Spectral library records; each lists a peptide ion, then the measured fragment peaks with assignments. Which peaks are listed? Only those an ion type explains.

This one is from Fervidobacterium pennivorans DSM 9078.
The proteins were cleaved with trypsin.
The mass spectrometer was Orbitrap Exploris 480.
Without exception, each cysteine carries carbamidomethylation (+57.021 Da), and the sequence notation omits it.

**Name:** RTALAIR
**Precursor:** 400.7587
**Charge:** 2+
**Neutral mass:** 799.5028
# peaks
* moz: 644.41 y: 24 assignment: y6
* moz: 626.40 y: 19 assignment: b6
* moz: 598.40 y: 25 assignment: a6
* moz: 543.36 y: 14 assignment: y5
* moz: 513.31 y: 37 assignment: b5
* moz: 496.28 y: 9 assignment: b5-NH3
* moz: 485.32 y: 7 assignment: a5
* moz: 472.33 y: 4 assignment: y4
* moz: 442.27 y: 12 assignment: b4
* moz: 392.25 y: 59 assignment: prec-NH3++
* moz: 391.75 y: 13 assignment: prec-H2O++
* moz: 288.20 y: 4 assignment: y2
* moz: 271.17 y: 9 assignment: y2-NH3
* moz: 175.12 y: 100 assignment: y1
* moz: 158.09 y: 20 assignment: y1-NH3
* moz: 157.11 y: 11 assignment: y1-H2O
Chance of being right: 0.99

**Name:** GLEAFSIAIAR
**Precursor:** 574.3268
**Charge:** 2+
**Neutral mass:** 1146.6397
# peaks
* moz: 977.54 y: 41 assignment: y9
* moz: 848.50 y: 64 assignment: y8
* moz: 777.46 y: 78 assignment: y7
* moz: 630.39 y: 68 assignment: y6
* moz: 543.36 y: 19 assignment: y5
* moz: 430.28 y: 29 assignment: y4
* moz: 371.19 y: 8 assignment: b4
* moz: 359.24 y: 9 assignment: y3
* moz: 246.16 y: 11 assignment: y2
* moz: 175.12 y: 21 assignment: y1
* moz: 171.11 y: 68 assignment: b2
* moz: 158.09 y: 9 assignment: y1-NH3
* moz: 143.12 y: 100 assignment: a2
* moz: 120.08 y: 86 assignment: immonium F
Chance of being right: 0.99

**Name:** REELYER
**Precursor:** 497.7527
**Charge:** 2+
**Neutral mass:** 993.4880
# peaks
* moz: 838.39 y: 31 assignment: y6
* moz: 821.38 y: 15 assignment: y6-NH3
* moz: 820.39 y: 32 assignment: b6
* moz: 803.36 y: 7 assignment: b6-NH3
* moz: 792.39 y: 21 assignment: a6
* moz: 709.35 y: 17 assignment: y5
* moz: 691.34 y: 23 assignment: b5
* moz: 674.32 y: 6 assignment: b5-NH3
* moz: 663.34 y: 9 assignment: a5
* moz: 580.31 y: 13 assignment: y4
* moz: 528.28 y: 20 assignment: b4
* moz: 511.25 y: 6 assignment: b4-NH3
* moz: 489.24 y: 71 assignment: prec-NH3++
* moz: 488.75 y: 5 assignment: prec-H2O++
* moz: 467.23 y: 4 assignment: y3
* moz: 415.19 y: 14 assignment: b3
* moz: 387.20 y: 4 assignment: a3
* moz: 287.14 y: 6 assignment: y2-NH3
* moz: 286.15 y: 4 assignment: b2
* moz: 269.13 y: 12 assignment: b2-NH3
* moz: 175.12 y: 100 assignment: y1
* moz: 158.09 y: 13 assignment: y1-NH3
* moz: 157.11 y: 11 assignment: y1-H2O
* moz: 136.08 y: 31 assignment: immonium Y
Chance of being right: 0.99

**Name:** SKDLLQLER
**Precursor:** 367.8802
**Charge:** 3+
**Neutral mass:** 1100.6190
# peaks
* moz: 557.33 y: 13 assignment: b5
* moz: 545.30 y: 58 assignment: y4
* moz: 528.28 y: 89 assignment: y4-NH3
* moz: 527.29 y: 14 assignment: y4-H2O
* moz: 444.24 y: 67 assignment: b4
* moz: 426.23 y: 9 assignment: b4-H2O
* moz: 417.25 y: 100 assignment: y3
* moz: 416.25 y: 14 assignment: a4
* moz: 342.20 y: 5 assignment: internal DLL
* moz: 331.16 y: 29 assignment: b3
* moz: 313.15 y: 15 assignment: b3-H2O
* moz: 304.16 y: 40 assignment: y2
* moz: 287.13 y: 11 assignment: y2-NH3
* moz: 286.15 y: 10 assignment: y2-H2O
* moz: 264.15 y: 20 assignment: y4-H2O++
* moz: 244.13 y: 6 assignment: internal KD
* moz: 243.13 y: 6 assignment: internal LE
* moz: 242.15 y: 5 assignment: internal LQ
* moz: 229.12 y: 13 assignment: internal DL
* moz: 225.12 y: 5 assignment: internal LE-H2O
* moz: 216.13 y: 17 assignment: b2
* moz: 215.14 y: 6 assignment: internal LE-CO
* moz: 201.12 y: 11 assignment: internal DL-CO
* moz: 198.12 y: 5 assignment: b2-H2O
* moz: 175.12 y: 74 assignment: y1
* moz: 158.09 y: 9 assignment: y1-NH3
Chance of being right: 0.99

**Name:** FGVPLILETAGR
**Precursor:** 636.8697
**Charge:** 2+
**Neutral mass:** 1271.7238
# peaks
* moz: 1125.66 y: 4 assignment: y11
* moz: 1068.64 y: 1 assignment: y10
* moz: 969.57 y: 100 assignment: y9
* moz: 952.55 y: 3 assignment: b9-H2O
* moz: 951.56 y: 2 assignment: y9-H2O
* moz: 872.52 y: 27 assignment: y8
* moz: 759.43 y: 71 assignment: y7
* moz: 646.35 y: 60 assignment: y6
* moz: 566.35 y: 2 assignment: internal PLILE
* moz: 533.27 y: 22 assignment: y5
* moz: 515.26 y: 2 assignment: y5-H2O
* moz: 514.30 y: 2 assignment: b5
* moz: 485.29 y: 26 assignment: y9++
* moz: 437.31 y: 3 assignment: internal PLIL
* moz: 404.23 y: 15 assignment: y4
* moz: 401.22 y: 1 assignment: b4
* moz: 373.22 y: 2 assignment: a4
* moz: 324.23 y: 18 assignment: internal PLI
* moz: 304.17 y: 6 assignment: b3
* moz: 303.18 y: 3 assignment: y3
* moz: 286.15 y: 1 assignment: b3-H2O
* moz: 276.17 y: 2 assignment: a3
* moz: 232.14 y: 2 assignment: y2
* moz: 227.18 y: 4 assignment: internal LI
* moz: 215.11 y: 2 assignment: y2-NH3
* moz: 211.14 y: 60 assignment: internal PL
* moz: 205.10 y: 34 assignment: b2
* moz: 199.18 y: 4 assignment: internal LI-CO
* moz: 197.13 y: 2 assignment: internal VP
* moz: 183.15 y: 48 assignment: internal PL-CO
* moz: 177.10 y: 4 assignment: a2
* moz: 175.12 y: 5 assignment: y1
* moz: 169.13 y: 1 assignment: internal VP-CO
* moz: 158.09 y: 1 assignment: y1-NH3
* moz: 120.08 y: 20 assignment: immonium F
Chance of being right: 0.99

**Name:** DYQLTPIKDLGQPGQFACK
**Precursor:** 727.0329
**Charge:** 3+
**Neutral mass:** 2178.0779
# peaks
* moz: 1220.57 y: 16 assignment: y11
* moz: 1074.54 y: 11 assignment: b9
* moz: 992.46 y: 17 assignment: y9
* moz: 830.43 y: 14 assignment: y15++
* moz: 807.38 y: 100 assignment: y7
* moz: 779.91 y: 17 assignment: y14++
* moz: 710.33 y: 19 assignment: y6
* moz: 674.83 y: 10 assignment: y12++
* moz: 624.37 y: 9 assignment: internal PIKDLG
* moz: 525.25 y: 17 assignment: y4
* moz: 520.24 y: 13 assignment: b4
* moz: 454.27 y: 9 assignment: internal PIKD
* moz: 407.16 y: 36 assignment: b3
* moz: 404.19 y: 32 assignment: y7++
* moz: 378.18 y: 14 assignment: y3
* moz: 307.14 y: 19 assignment: y2
* moz: 283.14 y: 11 assignment: internal GQP
* moz: 279.10 y: 24 assignment: b2
* moz: 251.10 y: 63 assignment: a2
* moz: 242.15 y: 9 assignment: internal QL
* moz: 229.12 y: 15 assignment: internal DL
* moz: 211.14 y: 15 assignment: internal PI
* moz: 201.12 y: 10 assignment: internal DL-CO
* moz: 183.15 y: 37 assignment: internal PI-CO
* moz: 171.11 y: 9 assignment: internal LG
* moz: 147.11 y: 14 assignment: y1
* moz: 136.08 y: 29 assignment: immonium Y
* moz: 133.04 y: 41 assignment: immonium C(cam)
* moz: 130.09 y: 10 assignment: y1-NH3
* moz: 129.10 y: 45 assignment: y1-H2O
* moz: 120.08 y: 52 assignment: immonium F
Chance of being right: 0.99